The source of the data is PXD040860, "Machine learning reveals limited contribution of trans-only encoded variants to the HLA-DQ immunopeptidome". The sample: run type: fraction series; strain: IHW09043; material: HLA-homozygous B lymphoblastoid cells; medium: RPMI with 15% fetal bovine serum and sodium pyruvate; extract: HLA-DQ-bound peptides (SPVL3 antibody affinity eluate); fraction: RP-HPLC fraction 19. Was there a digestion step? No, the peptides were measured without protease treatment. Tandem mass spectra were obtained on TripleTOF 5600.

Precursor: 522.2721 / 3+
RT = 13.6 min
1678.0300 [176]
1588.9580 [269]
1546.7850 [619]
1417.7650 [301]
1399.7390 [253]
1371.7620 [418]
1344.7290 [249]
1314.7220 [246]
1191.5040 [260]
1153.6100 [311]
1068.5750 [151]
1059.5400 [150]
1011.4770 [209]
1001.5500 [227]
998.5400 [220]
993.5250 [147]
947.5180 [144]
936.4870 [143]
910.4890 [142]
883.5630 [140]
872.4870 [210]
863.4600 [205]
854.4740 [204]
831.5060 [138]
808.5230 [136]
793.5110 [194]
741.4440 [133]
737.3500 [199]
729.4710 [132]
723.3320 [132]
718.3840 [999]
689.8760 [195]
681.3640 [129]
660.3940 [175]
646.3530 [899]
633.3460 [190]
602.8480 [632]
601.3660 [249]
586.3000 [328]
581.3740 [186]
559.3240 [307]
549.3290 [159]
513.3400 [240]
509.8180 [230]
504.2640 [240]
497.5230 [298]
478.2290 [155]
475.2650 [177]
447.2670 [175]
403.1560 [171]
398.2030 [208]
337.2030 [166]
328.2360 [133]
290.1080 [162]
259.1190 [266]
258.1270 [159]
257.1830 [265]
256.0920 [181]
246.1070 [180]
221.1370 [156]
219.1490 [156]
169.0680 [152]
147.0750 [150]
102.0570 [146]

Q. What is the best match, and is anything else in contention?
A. [+42.0106]-SGSSSVAAM[+15.9949]KKVVQQ
Conf.: very strong, 99%

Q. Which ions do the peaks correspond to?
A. 147.0750 (y1), 246.1070 (a3), 256.0920 (b3-H2O), 559.3240 (y10^2), 601.3660 (y5), 602.8480 (y11^2), 646.3530 (y12^2), 681.3640 (y13-NH3^2), 689.8760 (y13^2), 718.3840 (y14^2), 729.4710 (y6), 947.5180 (y8), 1001.5500 (y9-NH3), 1371.7620 (y14-CH4SO), 1417.7650 (y14-H2O)

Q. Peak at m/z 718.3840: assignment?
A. The peak at m/z 718.3840 is assigned to y14^2, which represents the last 14 residues (GSSSVAAMKKVVQQ), charge 2+.